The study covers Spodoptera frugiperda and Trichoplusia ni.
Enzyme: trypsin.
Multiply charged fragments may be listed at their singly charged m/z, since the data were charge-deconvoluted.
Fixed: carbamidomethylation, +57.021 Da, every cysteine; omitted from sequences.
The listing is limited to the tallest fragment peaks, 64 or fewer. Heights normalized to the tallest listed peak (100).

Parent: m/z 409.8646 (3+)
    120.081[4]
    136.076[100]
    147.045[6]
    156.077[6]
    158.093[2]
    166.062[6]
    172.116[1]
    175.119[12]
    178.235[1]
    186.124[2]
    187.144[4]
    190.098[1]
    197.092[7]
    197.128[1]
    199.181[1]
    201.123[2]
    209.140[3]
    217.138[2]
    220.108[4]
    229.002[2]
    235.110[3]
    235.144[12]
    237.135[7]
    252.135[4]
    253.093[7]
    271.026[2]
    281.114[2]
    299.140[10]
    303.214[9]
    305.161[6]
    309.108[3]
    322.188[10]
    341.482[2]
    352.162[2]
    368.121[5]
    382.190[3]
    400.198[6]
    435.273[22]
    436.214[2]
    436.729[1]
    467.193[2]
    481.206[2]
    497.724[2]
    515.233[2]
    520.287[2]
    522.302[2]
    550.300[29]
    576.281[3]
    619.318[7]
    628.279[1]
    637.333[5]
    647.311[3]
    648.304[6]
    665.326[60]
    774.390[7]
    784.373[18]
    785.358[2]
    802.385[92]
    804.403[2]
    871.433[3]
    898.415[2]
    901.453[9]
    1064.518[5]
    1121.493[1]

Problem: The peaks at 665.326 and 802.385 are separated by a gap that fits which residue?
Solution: The spacing of 137.059 matches histidine (H), whose residue mass is 137.059.

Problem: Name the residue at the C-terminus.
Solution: That is arginine (R).

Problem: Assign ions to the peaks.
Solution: {"F immonium": 120.081, "Y immonium": 136.076, "y1-NH3": 158.093, "y1": 175.119, "internal VH-CO": 209.140, "internal VH": 237.135, "internal HN[Deamidated]": 253.093, "a2": 299.140, "y2-NH3": 305.161, "y2": 322.188, "internal VHN[Deamidated]": 352.162, "internal HN[Deamidated]D": 368.121, "internal YVH": 400.198, "y3": 435.273, "internal HN[Deamidated]DI": 481.206, "y4": 550.300, "y5-H2O": 647.311, "y5-NH3": 648.304, "y5": 665.326, "y6-H2O": 784.373, "y6-NH3": 785.358, "y6": 802.385, "y7": 901.453, "y8": 1064.518}

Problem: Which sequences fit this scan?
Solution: YYVHN[Deamidated]DIFR
Match probability: 0.99
Could also be: none

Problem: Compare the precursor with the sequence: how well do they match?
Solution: Computed m/z 409.8646, giving 0.0 ppm error.

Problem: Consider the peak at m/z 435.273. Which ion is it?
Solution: Ion y3 is the peak at m/z 435.273: the last 3 residues (IFR), charge 1+.

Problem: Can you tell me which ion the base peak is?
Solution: The ion observed at m/z 136.076 is Y immonium. It represents the immonium ion of tyrosine.